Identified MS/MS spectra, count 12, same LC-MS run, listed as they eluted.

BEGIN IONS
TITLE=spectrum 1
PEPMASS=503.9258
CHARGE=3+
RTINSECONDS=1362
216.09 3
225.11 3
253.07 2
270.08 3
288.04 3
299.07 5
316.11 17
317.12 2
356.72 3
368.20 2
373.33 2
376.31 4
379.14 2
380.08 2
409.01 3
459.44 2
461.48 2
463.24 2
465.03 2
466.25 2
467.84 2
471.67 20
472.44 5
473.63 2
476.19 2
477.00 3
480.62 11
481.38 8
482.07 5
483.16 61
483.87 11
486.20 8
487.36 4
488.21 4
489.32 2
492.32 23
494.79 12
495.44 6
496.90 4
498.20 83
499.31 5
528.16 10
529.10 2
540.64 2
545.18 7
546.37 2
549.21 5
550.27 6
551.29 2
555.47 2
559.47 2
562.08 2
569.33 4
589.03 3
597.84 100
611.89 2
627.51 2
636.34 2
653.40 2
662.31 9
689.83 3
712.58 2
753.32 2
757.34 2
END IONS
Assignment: WEGGDPGVAHQK(tmt) (99%)
Mods: a TMT 6/10/11-plex tag on K12 | Mass error: -1.3 ppm
Ion assignments: 288.04: a2 | 316.11: b2 | 376.31: y1 | 483.16: y7 2+ | 494.79: b10-H2O 2+ | 498.20: p-H2O 3+ | 528.16: b5-NH3 | 529.10: b5-NH3 13C | 545.18: b5 | 546.37: b5 13C | 569.33: y9 2+ | 597.84: y10 2+ | 662.31: y11 2+

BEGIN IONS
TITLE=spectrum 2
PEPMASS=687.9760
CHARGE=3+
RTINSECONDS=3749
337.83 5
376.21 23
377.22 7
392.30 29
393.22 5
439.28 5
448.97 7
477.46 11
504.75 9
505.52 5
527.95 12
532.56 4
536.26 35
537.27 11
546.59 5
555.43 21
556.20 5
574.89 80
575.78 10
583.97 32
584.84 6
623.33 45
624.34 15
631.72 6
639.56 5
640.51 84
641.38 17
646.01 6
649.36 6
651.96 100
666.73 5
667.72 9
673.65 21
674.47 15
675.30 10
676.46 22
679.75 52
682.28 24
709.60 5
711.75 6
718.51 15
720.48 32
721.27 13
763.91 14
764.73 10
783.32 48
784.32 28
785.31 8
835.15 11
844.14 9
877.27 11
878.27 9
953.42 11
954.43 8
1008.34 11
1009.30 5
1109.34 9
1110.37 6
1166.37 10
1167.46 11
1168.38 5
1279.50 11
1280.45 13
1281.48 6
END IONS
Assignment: (tmt)-DDC(cam)EQMTGLC(cam)SC(cam)K(tmt) (99%)
Mods: a TMT 6/10/11-plex tag on the N-terminus, carbamidomethylation on C3, carbamidomethylation on C10, carbamidomethylation on C12 and a TMT 6/10/11-plex tag on K13 | Mass error: +1.0 ppm
Ion assignments: 376.21: y1 | 377.22: y1 13C | 392.30: y4 2+ | 448.97: y5 2+ | 477.46: y6 2+ | 504.75: b6 2+ | 527.95: y7 2+ | 536.26: y2 | 537.27: y2 13C | 555.43: b7 2+ | 574.89: b8-H2O 2+ | 583.97: b8 2+ | 623.33: y3 | 624.34: y3 13C | 640.51: b9 2+ | 682.28: p-H2O 3+ | 720.48: b10 2+ | 763.91: b11 2+ | 783.32: y4 | 784.32: y4 13C | 844.14: b12 2+ | 877.27: b5 | 953.42: y6 | 954.43: y6 13C | 1008.34: b6 | 1009.30: b6 13C | 1109.34: b7 | 1110.37: b7 13C | 1166.37: b8 | 1279.50: b9

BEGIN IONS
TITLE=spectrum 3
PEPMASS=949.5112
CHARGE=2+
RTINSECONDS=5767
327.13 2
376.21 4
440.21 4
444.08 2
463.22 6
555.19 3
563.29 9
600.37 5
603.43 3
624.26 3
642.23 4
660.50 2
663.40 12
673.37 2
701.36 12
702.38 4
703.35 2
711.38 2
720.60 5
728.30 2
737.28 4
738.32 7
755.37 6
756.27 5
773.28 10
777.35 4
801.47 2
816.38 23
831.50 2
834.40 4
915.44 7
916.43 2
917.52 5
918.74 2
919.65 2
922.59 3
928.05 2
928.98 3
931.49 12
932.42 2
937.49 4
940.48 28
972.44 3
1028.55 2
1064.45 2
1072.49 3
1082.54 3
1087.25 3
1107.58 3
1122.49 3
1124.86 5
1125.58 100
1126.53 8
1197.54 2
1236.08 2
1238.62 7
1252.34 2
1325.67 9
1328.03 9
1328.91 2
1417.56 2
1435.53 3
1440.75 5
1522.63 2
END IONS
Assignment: ETNLDSLPLVDTHSK(tmt) (99%)
Mods: a TMT 6/10/11-plex tag on K15 | Mass error: +4.4 ppm
Ion assignments: 327.13: b3-H2O | 376.21: y1 | 440.21: b4-H2O | 463.22: y2 | 555.19: b5-H2O | 563.29: y8 2+ | 600.37: y3 | 642.23: b6-H2O | 663.40: y10 2+ | 701.36: y4 | 702.38: y4 13C | 755.37: b7-H2O | 773.28: b7 | 777.35: y12 2+ | 816.38: y5 | 834.40: y13 2+ | 915.44: y6 | 916.43: y6 13C | 940.48: p-H2O 2+ | 1028.55: y7 | 1064.45: b10-H2O | 1082.54: b10 | 1107.58: y8-H2O | 1125.58: y8 | 1126.53: y8 13C | 1197.54: b11 | 1238.62: y9 | 1325.67: y10 | 1417.56: b13-H2O | 1435.53: b13 | 1440.75: y11 | 1522.63: b14

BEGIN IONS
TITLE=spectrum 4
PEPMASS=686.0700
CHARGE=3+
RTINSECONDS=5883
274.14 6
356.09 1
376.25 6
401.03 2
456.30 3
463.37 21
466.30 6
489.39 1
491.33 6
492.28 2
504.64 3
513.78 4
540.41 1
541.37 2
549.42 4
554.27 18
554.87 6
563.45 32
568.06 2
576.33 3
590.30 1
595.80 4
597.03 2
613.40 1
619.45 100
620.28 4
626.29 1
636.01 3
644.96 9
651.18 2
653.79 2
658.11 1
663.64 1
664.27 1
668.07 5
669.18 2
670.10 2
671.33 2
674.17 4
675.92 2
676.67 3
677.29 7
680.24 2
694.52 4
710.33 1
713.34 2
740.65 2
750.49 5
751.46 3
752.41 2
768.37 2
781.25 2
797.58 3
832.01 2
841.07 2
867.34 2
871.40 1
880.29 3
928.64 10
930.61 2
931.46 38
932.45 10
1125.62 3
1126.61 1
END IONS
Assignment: TVPEELVK(tmt)PEELSK(tmt) (99%)
Mods: a TMT 6/10/11-plex tag on K8 and a TMT 6/10/11-plex tag on K14 | Mass error: +0.6 ppm
Ion assignments: 376.25: y1 | 463.37: y2 | 466.30: y6 2+ | 554.27: b8-H2O 2+ | 563.45: b8 2+ | 576.33: y3 | 619.45: y12 3+ | 644.96: y7 2+ | 694.52: y8 2+ | 768.37: b7 | 797.58: b12 2+ | 841.07: b13 2+ | 928.64: y12 2+ | 931.46: y6 | 932.45: y6 13C | 1125.62: b8 | 1126.61: b8 13C

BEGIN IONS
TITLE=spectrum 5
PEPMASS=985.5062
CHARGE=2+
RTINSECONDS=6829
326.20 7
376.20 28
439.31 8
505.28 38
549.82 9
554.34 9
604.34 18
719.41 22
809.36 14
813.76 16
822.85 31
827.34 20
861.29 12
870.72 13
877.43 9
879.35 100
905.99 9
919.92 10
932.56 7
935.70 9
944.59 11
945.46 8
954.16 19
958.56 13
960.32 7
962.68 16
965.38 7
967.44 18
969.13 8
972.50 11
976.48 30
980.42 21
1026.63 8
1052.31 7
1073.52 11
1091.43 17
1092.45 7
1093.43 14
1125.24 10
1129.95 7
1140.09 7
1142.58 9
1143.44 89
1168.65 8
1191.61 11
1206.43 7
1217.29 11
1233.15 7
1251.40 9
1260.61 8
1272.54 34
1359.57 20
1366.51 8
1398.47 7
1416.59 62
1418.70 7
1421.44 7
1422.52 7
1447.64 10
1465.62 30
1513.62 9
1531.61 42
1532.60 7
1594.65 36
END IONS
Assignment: VILLDGSEYTC(cam)DVEK(tmt) (99%)
Mods: carbamidomethylation on C11 and a TMT 6/10/11-plex tag on K15 | Mass error: +3.1 ppm
Ion assignments: 326.20: b3 | 376.20: y1 | 439.31: b4 | 505.28: y2 | 554.34: b5 | 604.34: y3 | 719.41: y4 | 809.36: b8-H2O | 822.85: y12 2+ | 827.34: b8 | 861.29: y5-H2O | 879.35: y5 | 972.50: b9-H2O | 976.48: p-H2O 2+ | 980.42: y6 | 1073.52: b10-H2O | 1091.43: b10 | 1092.45: b10 13C | 1143.44: y7 | 1251.40: b11 | 1272.54: y8 | 1359.57: y9 | 1366.51: b12 | 1398.47: y10-H2O | 1416.59: y10 | 1447.64: b13-H2O | 1465.62: b13 | 1513.62: y11-H2O | 1531.61: y11 | 1532.60: y11 13C | 1594.65: b14

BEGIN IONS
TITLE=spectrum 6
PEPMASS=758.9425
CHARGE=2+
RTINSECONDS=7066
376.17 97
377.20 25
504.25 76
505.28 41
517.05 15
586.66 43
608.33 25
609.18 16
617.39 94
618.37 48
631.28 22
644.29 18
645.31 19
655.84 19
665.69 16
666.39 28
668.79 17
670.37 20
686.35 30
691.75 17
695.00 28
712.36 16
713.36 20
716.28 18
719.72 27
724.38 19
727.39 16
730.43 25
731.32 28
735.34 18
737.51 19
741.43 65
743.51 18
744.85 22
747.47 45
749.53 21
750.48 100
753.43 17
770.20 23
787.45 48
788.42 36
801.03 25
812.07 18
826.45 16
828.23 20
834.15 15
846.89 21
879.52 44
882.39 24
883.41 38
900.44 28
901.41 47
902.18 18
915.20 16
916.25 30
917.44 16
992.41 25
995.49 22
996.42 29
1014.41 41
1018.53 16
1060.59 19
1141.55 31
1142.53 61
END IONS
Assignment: SVLAETEGILQK(tmt) (99%)
Mods: a TMT 6/10/11-plex tag on K12 | Mass error: -0.4 ppm
Ion assignments: 376.17: y1 | 377.20: y1 13C | 504.25: y2 | 617.39: y3 | 618.37: y3 13C | 712.36: b7-H2O or y4-H2O | 730.43: y4 | 787.45: y5 | 882.39: b9-H2O | 900.44: b9 | 995.49: b10-H2O | 1141.55: b11

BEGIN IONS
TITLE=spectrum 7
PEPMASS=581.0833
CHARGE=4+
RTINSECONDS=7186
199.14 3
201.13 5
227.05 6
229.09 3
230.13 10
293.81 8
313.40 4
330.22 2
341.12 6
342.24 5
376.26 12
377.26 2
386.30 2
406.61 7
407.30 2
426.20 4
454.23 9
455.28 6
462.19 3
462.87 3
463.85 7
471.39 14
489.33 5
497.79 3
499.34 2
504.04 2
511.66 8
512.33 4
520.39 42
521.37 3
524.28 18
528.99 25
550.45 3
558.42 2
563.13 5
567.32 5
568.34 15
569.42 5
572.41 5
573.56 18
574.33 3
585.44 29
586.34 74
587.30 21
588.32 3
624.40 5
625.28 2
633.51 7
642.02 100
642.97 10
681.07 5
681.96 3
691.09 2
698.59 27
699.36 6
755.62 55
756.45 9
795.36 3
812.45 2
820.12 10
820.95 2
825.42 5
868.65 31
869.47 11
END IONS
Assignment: DLK(tmt)PENILLDEEGHIK(tmt) (99%)
Mods: a TMT 6/10/11-plex tag on K3 and a TMT 6/10/11-plex tag on K16 | Mass error: -0.1 ppm
Ion assignments: 201.13: a2 | 229.09: b2 | 376.26: y1 | 377.26: y1 13C | 471.39: y2-H2O or y6 2+ | 489.33: y2 | 520.39: b7 2+ | 528.99: y7 2+ | 558.42: a3 | 585.44: y8 2+ | 586.34: b3 | 587.30: b3 13C | 642.02: y9 2+ | 691.09: b10 2+ | 698.59: y10 2+ or y14 3+ | 755.62: y11 2+ or b11 2+ | 820.12: y12 2+ or b12 2+ | 868.65: y13 2+

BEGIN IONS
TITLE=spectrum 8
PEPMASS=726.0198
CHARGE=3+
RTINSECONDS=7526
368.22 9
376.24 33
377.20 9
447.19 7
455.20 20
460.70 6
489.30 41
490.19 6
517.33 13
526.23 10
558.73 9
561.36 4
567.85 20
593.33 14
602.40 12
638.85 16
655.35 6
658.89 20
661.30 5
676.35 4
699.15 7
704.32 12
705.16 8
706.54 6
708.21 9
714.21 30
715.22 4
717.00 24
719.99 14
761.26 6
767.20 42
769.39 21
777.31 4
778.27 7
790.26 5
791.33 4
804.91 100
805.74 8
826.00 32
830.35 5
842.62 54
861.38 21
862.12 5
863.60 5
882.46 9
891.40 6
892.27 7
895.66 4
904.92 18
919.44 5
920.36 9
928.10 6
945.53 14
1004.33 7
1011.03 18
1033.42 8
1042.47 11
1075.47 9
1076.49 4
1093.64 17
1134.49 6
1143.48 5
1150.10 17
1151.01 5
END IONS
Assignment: (tmt)-VEDM(ox)AELTC(cam)LNEASVLH (90%)
Mods: a TMT 6/10/11-plex tag on the N-terminus, oxidation on M4 and carbamidomethylation on C9 | Mass error: -0.7 ppm
Ion assignments: 368.22: y3 | 455.20: y4 | 526.23: y5 | 558.73: b8-H2O 2+ | 567.85: b8 2+ | 638.85: b9-H2O 2+ | 655.35: y6 | 704.32: b10 2+ | 769.39: y7 | 826.00: b12 2+ | 861.38: b13 2+ | 882.46: y8 | 904.92: b14 2+ | 920.36: b6 | 945.53: b15-H2O 2+ | 1011.03: b16 2+ | 1033.42: b7 | 1042.47: y9 | 1134.49: b8 | 1143.48: y10

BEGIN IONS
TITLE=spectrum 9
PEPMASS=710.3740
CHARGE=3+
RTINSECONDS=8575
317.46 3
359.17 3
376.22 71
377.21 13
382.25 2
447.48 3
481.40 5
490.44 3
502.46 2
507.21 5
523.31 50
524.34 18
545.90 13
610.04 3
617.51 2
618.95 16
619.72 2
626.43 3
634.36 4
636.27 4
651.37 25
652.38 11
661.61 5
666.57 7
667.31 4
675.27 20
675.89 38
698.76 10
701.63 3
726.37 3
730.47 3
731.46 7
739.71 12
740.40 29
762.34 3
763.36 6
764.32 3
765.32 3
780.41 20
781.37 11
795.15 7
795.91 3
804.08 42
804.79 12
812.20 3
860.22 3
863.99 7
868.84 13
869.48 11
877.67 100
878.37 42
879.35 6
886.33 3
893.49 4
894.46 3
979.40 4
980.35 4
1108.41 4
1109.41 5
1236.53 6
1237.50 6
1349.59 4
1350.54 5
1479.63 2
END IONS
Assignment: HAQAVEELTEQLEQFK(tmt) (99%)
Mods: a TMT 6/10/11-plex tag on K16 | Mass error: -0.1 ppm
Ion assignments: 376.22: y1 | 377.21: y1 13C | 490.44: b9 2+ | 507.21: b5 | 523.31: y2 | 524.34: y2 13C | 545.90: b10-H2O 2+ | 618.95: b11 2+ | 626.43: y8 2+ | 634.36: y3-NH3 | 636.27: b6 | 651.37: y3 | 652.38: y3 13C | 675.27: b12 2+ | 739.71: b13 2+ | 762.34: y4-H2O | 763.36: y4-NH3 | 764.32: y4-NH3 13C | 765.32: b7 | 780.41: y4 | 781.37: y4 13C | 804.08: b14 2+ | 868.84: b15-NH3 2+ or b15-H2O 2+ | 877.67: b15 2+ | 878.37: b8 | 879.35: b8 13C | 893.49: y5 | 894.46: y5 13C | 979.40: b9 | 1108.41: b10 | 1236.53: b11 | 1349.59: b12

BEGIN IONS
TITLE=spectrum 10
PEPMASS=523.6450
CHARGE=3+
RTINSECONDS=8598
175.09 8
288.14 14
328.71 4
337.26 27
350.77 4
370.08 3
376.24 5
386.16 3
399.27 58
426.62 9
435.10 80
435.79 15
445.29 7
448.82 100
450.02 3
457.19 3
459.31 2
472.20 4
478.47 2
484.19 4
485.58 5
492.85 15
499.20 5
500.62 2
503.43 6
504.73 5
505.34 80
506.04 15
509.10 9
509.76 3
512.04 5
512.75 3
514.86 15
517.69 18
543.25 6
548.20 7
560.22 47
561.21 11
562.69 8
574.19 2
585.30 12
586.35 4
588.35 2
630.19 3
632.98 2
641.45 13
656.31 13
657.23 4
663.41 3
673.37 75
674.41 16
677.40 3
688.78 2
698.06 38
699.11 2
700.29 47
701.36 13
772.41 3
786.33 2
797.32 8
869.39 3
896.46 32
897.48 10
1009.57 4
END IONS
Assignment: (tmt)-EIIDPVLDR(cit)IR (90%)
Mods: a TMT 6/10/11-plex tag on the N-terminus and citrullination on R9 | Mass error: -0.3 ppm
Ion assignments: 175.09: y1 | 288.14: y2 | 337.26: y5 2+ | 399.27: b5 2+ | 435.10: y7 2+ | 445.29: y3 | 448.82: b6 2+ | 472.20: b2 | 492.85: y8 2+ | 505.34: b7 2+ | 517.69: p-H2O 3+ | 543.25: y4-NH3 | 560.22: y4 | 561.21: y4 13C | 562.69: b8 2+ | 585.30: b3 | 586.35: b3 13C | 641.45: b9 2+ | 656.31: y5-NH3 | 657.23: y5-NH3 13C | 673.37: y5 | 674.41: y5 13C | 698.06: b10 2+ | 700.29: b4 | 701.36: b4 13C | 772.41: y6 | 797.32: b5 | 869.39: y7 | 896.46: b6 | 897.48: b6 13C | 1009.57: b7

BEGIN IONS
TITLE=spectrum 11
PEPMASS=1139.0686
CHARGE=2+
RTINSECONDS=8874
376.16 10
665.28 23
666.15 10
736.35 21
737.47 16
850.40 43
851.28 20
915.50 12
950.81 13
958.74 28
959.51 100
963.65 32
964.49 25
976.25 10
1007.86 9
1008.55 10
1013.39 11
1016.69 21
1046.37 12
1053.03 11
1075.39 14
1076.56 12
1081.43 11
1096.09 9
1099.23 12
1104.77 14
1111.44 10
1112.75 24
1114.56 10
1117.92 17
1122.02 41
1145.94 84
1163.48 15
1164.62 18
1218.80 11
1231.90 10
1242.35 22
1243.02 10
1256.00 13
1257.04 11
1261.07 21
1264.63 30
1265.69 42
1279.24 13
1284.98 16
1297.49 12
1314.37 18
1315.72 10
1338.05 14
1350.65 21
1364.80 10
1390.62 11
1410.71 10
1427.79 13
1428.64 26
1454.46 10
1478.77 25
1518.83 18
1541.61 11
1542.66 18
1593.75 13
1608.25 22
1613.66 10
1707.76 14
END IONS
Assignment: NMDPLNDNVTSLLNASSDK(tmt) (99%)
Mods: a TMT 6/10/11-plex tag on K19 | Mass error: +3.0 ppm
Ion assignments: 376.16: y1 | 665.28: y4 | 666.15: y4 13C | 736.35: y5 | 850.40: y6 | 851.28: y6 13C | 959.51: y16 2+ | 963.65: y7 | 964.49: y7 13C | 1013.39: b9 | 1016.69: y17 2+ | 1076.56: y8 | 1114.56: b10 | 1163.48: y9 | 1264.63: y10 | 1297.49: b12-NH3 | 1410.71: b13-NH3 | 1541.61: b14

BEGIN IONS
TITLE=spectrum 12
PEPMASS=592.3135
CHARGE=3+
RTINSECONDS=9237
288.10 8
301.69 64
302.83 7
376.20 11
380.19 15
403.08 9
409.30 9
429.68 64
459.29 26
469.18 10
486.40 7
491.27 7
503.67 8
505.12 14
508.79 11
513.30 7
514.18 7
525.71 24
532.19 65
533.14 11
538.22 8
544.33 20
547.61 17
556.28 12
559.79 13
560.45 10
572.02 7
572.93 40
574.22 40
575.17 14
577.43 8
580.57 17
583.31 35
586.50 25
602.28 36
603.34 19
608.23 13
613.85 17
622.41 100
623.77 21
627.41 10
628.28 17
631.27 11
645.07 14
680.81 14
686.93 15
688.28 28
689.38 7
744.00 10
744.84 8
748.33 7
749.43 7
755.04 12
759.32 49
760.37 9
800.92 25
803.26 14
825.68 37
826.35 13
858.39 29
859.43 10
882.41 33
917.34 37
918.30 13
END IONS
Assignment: (tmt)-ALVDMVNDGVEDLR (99%)
Mods: a TMT 6/10/11-plex tag on the N-terminus | Mass error: +3.0 ppm
Ion assignments: 288.10: y2 | 403.08: y3 | 459.29: y8 2+ | 508.79: y9 2+ | 513.30: b3 | 514.18: y4-H2O | 532.19: y4 | 533.14: y4 13C | 544.33: b8 2+ | 572.93: b9 2+ | 574.22: y10 2+ | 586.50: p-H2O 3+ | 622.41: b10 2+ | 628.28: b4 | 631.27: y5 | 686.93: b11 2+ | 688.28: y6 | 689.38: y6 13C | 759.32: b5 | 760.37: b5 13C | 800.92: b13 2+ | 803.26: y7 | 858.39: b6 | 859.43: b6 13C | 917.34: y8 | 918.30: y8 13C

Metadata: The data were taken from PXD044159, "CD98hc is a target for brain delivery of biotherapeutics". The material is from Homo sapiens. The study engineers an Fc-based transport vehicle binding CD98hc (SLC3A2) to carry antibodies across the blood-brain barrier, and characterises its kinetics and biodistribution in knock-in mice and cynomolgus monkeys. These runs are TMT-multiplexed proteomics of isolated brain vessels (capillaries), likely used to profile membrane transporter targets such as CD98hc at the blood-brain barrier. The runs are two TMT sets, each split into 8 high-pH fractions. Digested with trypsin. Spectra from Orbitrap Fusion, fragmentation method CID. The fragment scans are low resolution (about ±0.5 m/z).